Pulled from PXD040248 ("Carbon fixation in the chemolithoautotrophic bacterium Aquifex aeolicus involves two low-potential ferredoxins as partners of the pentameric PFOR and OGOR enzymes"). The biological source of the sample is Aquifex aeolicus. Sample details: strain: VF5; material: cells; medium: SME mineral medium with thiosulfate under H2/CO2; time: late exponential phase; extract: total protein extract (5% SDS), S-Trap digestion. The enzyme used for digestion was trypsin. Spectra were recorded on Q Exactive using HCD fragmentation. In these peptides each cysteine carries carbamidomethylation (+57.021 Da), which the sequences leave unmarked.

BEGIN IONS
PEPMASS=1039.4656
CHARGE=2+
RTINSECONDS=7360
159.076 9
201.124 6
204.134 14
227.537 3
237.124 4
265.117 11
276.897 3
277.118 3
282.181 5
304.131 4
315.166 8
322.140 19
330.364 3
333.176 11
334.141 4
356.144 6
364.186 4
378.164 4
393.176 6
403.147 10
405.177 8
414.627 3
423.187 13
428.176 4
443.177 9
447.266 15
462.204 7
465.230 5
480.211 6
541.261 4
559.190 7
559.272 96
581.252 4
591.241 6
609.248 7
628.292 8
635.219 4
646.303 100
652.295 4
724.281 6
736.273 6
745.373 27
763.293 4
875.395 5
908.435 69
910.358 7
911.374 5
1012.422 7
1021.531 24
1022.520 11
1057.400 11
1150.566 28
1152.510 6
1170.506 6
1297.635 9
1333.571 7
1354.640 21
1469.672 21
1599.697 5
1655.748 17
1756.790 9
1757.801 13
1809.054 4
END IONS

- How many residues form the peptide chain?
  19 amino acid residues.

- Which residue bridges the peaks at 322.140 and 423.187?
  Observed difference: 101.047. Matching residue: threonine (T). Residue mass: 101.048.

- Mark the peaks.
  159.076 (b2) | 204.134 (y2) | 237.124 (internal YT-28) | 265.117 (internal YT) | 277.118 (internal FE) | 304.131 (b3-18) | 315.166 (y3-18) | 322.140 (b3) | 333.176 (y3) | 334.141 (internal GFE) | 356.144 (internal PEE) | 403.147 (internal TGED) | 405.177 (b4-18) | 423.187 (b4) | 443.177 (internal SPEE) | 462.204 (b5-18) | 480.211 (b5) | 541.261 (y5-18) | 559.272 (y5) | 591.241 (b6-18) | 609.248 (b6) | 628.292 (y6-18) | 646.303 (y6) | 724.281 (b7) | 745.373 (y7) | 763.293 (b8-18) | 908.435 (y8) | 910.358 (b9-18) | 1021.531 (y9) | 1057.400 (b10) | 1150.566 (y10) | 1170.506 (b11) | 1297.635 (y11) | 1333.571 (b12) | 1354.640 (y12) | 1469.672 (y13) | 1655.748 (y15) | 1756.790 (y16) | 1757.801 (y16 iso1)

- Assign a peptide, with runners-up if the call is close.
  TGYTGEDGFEIYVSPEEGK
Est. probability: 99%

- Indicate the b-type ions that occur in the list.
  b2, b3, b4, b5, b6, b7, b10, b11 and b12.

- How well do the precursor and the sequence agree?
  Compared with the calculated m/z (1039.4655), the error amounts to +0.1 ppm.

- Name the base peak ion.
  Identity of m/z 646.303: y6 - the last 6 residues (SPEEGK), charge 1+.

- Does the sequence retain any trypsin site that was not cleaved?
  Zero.